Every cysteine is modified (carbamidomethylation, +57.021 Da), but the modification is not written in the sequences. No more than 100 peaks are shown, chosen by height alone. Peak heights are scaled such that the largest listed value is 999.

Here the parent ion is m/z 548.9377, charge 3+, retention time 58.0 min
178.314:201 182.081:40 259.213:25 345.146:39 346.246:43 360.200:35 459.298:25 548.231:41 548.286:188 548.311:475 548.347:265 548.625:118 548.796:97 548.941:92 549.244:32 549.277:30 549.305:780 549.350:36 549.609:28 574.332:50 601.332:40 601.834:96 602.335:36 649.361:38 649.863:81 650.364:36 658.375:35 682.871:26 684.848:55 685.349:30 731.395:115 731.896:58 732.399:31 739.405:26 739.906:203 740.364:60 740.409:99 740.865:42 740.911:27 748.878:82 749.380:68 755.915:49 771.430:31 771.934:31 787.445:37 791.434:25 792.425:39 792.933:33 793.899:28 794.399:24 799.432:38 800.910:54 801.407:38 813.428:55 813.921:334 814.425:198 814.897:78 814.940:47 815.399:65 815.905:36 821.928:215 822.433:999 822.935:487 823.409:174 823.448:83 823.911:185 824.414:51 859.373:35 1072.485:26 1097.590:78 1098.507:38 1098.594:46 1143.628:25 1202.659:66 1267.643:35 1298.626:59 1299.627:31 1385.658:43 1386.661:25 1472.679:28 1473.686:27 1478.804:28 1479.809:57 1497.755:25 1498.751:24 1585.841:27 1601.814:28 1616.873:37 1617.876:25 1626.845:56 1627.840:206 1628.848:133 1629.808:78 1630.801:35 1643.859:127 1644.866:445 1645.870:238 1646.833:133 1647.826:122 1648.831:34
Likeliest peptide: REGTINVHDVETQF [0.99]
Modifications: none
Monoisotopic mass: 1643.7903 Da
Precursor mass error: +0.6 ppm
Cleavages seen: 7 of 13
Protein match: Mucin-1 (MUC1, P15941)
Protein's organism: Homo sapiens
Measured neutral mass: 1643.791 Da
Peak assignments: z7 (859.373), z9 (1072.485), z13 (1472.679), b13++ (740.364), c3 (360.200), c5 (574.332), c7 (787.445), c11 (1267.643), c12++ (684.848), c13++ (748.878), z13+H (1473.686), precursor+++ (548.941), precursor+++ isotope (549.277), precursor+++ 2nd isotope (549.609), c12++ isotope (685.349), b13++ isotope (740.865), c13++ isotope (749.380)

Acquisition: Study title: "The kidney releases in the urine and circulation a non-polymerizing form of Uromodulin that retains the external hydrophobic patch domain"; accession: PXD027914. Biological source: Homo sapiens. Sample conditions: method: Orbitrap Fusion Lumos, chymotrypsin digest, EThcD. Protease used: chymotrypsin. Precursors were fragmented using EThcD.